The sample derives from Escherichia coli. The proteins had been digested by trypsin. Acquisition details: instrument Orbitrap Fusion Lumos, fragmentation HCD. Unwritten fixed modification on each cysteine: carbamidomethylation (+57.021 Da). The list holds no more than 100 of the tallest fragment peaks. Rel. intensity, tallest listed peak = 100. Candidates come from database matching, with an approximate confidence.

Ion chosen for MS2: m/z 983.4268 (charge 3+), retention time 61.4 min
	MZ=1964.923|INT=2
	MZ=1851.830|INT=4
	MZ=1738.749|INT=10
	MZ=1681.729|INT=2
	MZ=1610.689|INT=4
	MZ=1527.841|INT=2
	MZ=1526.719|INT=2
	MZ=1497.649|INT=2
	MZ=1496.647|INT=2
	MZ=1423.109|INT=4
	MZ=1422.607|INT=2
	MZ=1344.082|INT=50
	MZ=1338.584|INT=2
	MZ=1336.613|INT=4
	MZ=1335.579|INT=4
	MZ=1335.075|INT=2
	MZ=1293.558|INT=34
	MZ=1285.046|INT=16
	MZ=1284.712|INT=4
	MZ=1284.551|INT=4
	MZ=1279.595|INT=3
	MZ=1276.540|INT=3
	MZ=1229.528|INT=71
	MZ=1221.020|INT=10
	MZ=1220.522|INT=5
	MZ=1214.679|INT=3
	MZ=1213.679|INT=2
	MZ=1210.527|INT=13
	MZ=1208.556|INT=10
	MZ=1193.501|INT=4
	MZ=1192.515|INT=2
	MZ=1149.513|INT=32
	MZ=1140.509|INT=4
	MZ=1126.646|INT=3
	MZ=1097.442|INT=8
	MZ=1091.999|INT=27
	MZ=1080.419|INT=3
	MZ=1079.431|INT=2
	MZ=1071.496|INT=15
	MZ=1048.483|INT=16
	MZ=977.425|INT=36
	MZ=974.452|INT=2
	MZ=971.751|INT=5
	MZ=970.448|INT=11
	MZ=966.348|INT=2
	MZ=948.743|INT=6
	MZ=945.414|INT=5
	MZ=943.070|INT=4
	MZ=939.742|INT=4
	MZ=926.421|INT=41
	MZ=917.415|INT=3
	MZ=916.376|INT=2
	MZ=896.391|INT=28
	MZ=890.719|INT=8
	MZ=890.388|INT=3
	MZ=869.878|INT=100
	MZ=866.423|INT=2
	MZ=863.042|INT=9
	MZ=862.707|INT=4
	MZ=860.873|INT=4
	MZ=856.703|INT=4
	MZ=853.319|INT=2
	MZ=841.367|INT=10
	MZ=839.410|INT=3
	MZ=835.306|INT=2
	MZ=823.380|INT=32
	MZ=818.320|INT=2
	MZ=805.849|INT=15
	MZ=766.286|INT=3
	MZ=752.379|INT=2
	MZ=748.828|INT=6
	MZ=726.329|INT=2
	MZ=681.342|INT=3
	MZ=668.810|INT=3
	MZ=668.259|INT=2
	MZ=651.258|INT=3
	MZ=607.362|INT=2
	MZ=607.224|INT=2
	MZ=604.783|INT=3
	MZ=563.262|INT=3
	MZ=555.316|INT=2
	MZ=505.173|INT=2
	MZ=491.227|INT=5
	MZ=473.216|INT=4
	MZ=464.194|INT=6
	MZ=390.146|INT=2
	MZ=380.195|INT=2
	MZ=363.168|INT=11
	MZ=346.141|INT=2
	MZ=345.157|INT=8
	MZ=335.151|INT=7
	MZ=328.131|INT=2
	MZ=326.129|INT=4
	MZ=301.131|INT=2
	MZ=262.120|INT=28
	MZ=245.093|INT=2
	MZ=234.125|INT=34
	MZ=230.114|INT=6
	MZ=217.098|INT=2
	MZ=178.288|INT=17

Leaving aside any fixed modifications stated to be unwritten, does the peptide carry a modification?
No.

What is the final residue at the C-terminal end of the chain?
Arginine (R)

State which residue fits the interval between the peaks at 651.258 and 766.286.
Subtraction gives 115.028, which matches the residue mass of aspartate (D) (115.027).

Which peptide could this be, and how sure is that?
NFTQCDSMLIGANCGAHTFPYVECR (confidence 99%)

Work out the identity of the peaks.
y2 335.151 | y3 464.194 | y4 563.262 | y5 726.329 | y6 823.380 | y7 970.448 | y8 1071.496 | y9 1208.556 | y9++ 604.783 | y10 1279.595 | y11 1336.613 | y11++ 668.810 | y12 1496.647 | y12++ 748.828 | y13 1610.689 | y13++ 805.849 | y14 1681.729 | y14++ 841.367 | y15 1738.749 | y15++ 869.878 | y16 1851.830 | y16++ 926.421 | y17 1964.923 | y18++ 1048.483 | y19++ 1091.999 | y20++ 1149.513 | y21++ 1229.528 | y22++ 1293.558 | y22+++ 862.707 | y23++ 1344.082 | y23+++ 896.391 | y24+++ 945.414 | b2 262.120 | b3 363.168 | b4 491.227 | b5 651.258 | b6 766.286 | b7 853.319 | b9 1097.442 | b10 1210.527 | b12 1338.584 | b21++ 1193.501 | y15-H2O++ 860.873 | y16-H2O++ 917.415 | y17-NH3++ 974.452 | y20-H2O++ 1140.509 | y21-H2O++ 1220.522 | y21-NH3++ 1221.020 | y22-H2O++ 1284.551 | y22-NH3++ 1285.046 | y23-H2O++ 1335.075 | y23-NH3++ 1335.579 | b2-NH3 245.093 | b3-H2O 345.157 | b3-NH3 346.141 | b4-H2O 473.216 | b7-H2O 835.306 | b8-H2O 966.348 | b9-H2O 1079.431 | b9-NH3 1080.419 | b10-H2O 1192.515 | a2 234.125 | precursor-H2O+++ 977.425 | int TQ 230.114 | int TQC 390.146 | int TQCD 505.173 | y22+++ 13C 863.042 | y12 13C 1497.649